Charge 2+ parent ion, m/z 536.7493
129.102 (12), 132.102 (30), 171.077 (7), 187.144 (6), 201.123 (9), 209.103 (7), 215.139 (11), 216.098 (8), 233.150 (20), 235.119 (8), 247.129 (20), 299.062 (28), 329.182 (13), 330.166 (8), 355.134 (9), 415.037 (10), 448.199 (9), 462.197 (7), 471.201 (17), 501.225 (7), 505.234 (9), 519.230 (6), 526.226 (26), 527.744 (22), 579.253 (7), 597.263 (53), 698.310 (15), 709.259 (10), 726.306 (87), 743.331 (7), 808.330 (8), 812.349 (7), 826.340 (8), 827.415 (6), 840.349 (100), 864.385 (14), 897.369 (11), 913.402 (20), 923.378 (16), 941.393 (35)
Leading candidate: [Gln->pyro-Glu]-QREEAENTL, probability 99%
Mods: cyclisation to pyroglutamate on the N-terminus
Mass error: +0.7 ppm
Share of listed intensity explained: 70%
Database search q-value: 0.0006
Protein: Vimentin (VIM, P08670)
Residues: 195-203
Species: Homo sapiens
Peak identities:
| m/z | ion |
|---|---|
| 132.102 | y1 |
| 215.139 | y2-H2O |
| 216.098 | int(NT) |
| 233.150 | y2 |
| 329.182 | y3-H2O |
| 330.166 | y3-NH3 |
| 462.197 | b8-H2O^2 |
| 471.201 | b8^2 |
| 526.226 | b4 |
| 527.744 | precursor-H2O^2 |
| 579.253 | b5-H2O |
| 597.263 | b5 |
| 698.310 | a6 |
| 726.306 | b6 |
| 812.349 | a7 |
| 840.349 | b7 |
| 913.402 | a8 |
| 923.378 | b8-H2O |
| 941.393 | b8 |

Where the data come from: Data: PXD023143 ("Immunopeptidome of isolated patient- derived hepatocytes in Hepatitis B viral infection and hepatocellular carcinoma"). Sample source (organism): Homo sapiens. The sample: extract: HLA-I bound peptides (immunoprecipitation). Measurement was carried out with no protease digestion. Instrument and fragmentation method: Orbitrap Fusion Lumos, HCD.